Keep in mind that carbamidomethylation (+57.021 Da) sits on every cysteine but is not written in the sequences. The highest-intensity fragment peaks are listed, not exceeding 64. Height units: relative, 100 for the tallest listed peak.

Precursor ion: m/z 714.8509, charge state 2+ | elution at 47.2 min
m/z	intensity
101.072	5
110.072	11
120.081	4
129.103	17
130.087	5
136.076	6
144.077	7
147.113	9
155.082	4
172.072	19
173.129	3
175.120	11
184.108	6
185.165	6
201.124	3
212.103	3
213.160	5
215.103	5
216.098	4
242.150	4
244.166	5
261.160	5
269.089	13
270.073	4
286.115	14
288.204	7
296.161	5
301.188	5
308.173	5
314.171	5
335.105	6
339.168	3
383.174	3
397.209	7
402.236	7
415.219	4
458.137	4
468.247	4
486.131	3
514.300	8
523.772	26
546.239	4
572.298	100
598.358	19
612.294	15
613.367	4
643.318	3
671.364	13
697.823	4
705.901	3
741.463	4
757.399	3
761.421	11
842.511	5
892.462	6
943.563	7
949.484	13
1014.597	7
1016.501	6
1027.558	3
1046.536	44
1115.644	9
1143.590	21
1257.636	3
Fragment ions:
147.113: y1+
244.166: y2+
301.188: y3+
402.236: y4+
598.358: y6+
761.421: y7+
892.462: y8+
949.484: y9+
1046.536: y10+
523.772: y10++
1143.590: y11+
572.298: y11++
1257.636: y12+
172.072: b1+
286.115: b2+
129.103: y1-H2O+
130.087: y1-NH3+
269.089: b2-NH3+
144.077: a1+
155.082: int. PG
173.129: int. VT-CO
184.108: int. NP-CO
201.124: int. VT
212.103: int. NP
383.174: int. PPGM
546.239: int. PPGMY
101.072: immonium Q
136.076: immonium Y
Candidate: [Carbamyl]-QNPPGMYPVTGPK
Confidence in the match: 0.99
Precursor mass error: +0.4 ppm
Intensity explained: 65%
Bonds covered: 11 of 12
Observed mass: 1427.687 Da
Residues the ladder does not order: P8-V9

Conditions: Species sampled: Homo sapiens. Experimental condition: material: bladder tissue; method: LC-MS/MS, Q Exactive HF. Spectra were acquired by HCD fragmentation.